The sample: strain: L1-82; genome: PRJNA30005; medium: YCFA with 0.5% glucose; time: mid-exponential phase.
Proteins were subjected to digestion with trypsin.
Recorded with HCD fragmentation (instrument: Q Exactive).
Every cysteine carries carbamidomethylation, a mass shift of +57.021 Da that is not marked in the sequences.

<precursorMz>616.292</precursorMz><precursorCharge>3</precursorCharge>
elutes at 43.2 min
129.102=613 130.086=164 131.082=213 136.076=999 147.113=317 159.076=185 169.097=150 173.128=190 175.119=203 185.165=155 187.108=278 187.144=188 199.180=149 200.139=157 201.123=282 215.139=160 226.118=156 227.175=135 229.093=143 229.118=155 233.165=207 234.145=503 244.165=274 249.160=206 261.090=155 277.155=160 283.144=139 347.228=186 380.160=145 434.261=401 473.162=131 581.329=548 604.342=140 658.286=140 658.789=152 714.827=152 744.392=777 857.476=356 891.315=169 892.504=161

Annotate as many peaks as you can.
* 129.102 = y(1)-H2O
* 130.086 = y(1)-NH3
* 131.082 = a(2)
* 136.076 = Imm-Y
* 147.113 = y(1)
* 159.076 = b(2)
* 173.128 = internal-SL-CO
* 201.123 = internal-SL
* 229.093 = internal-NN
* 234.145 = y(2)
* 249.160 = internal-LY-CO
* 261.090 = internal-ME
* 277.155 = internal-LY
* 347.228 = y(3)
* 434.261 = y(4)
* 473.162 = internal-NNED
* 581.329 = y(5)
* 744.392 = y(6)
* 857.476 = y(7)
* 891.315 = b(8)

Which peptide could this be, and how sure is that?
SAMENNEDVLYFSLSK
Probability: 99%
Could also be: none